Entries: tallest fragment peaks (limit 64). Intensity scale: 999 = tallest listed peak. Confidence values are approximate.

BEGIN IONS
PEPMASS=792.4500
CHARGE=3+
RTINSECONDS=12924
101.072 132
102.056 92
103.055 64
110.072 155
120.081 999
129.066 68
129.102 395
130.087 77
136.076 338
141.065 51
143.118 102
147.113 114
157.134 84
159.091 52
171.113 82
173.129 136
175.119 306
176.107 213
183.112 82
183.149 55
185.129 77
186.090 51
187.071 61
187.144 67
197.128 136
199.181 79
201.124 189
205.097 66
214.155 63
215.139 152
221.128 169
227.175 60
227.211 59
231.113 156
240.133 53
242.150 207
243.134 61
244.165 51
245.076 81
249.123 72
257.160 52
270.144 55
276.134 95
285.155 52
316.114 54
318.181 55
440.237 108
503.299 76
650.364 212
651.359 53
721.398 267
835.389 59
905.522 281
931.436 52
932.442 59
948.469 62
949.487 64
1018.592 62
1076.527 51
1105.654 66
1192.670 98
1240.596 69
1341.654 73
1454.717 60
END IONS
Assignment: LSVGTNEKIQLSSLIAAFQVTR
Confidence: 0.90
Calculated monoisotopic mass: 2374.3220 Da
Precursor error: +2.6 ppm
Protein: Replication factor C subunit 5 (RFC5, P40937)
Organism: Homo sapiens
Order not fixed by the main ion series: L1-S2, V3-L11, S12-L14, I15-A16, Q19-T21
Assigned peaks:
* 101.072 = immonium Q
* 102.056 = immonium E
* 120.081 = immonium F
* 173.129 = a2
* 175.119 = y1
* 183.112 = b2-H2O
* 201.124 = b2
* 503.299 = y4
* 650.364 = y5
* 721.398 = y6
* 905.522 = y8
* 1192.670 = y11

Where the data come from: The sample material stems from Homo sapiens. Conditions of this sample: material: peripheral blood mononuclear cells; treatment: inflammatory stimulation plus dexamethasone; extract: nuclear proteins; method: Q Exactive LC-MS/MS. The sample was digested using trypsin. MS2 fragmentation method: HCD.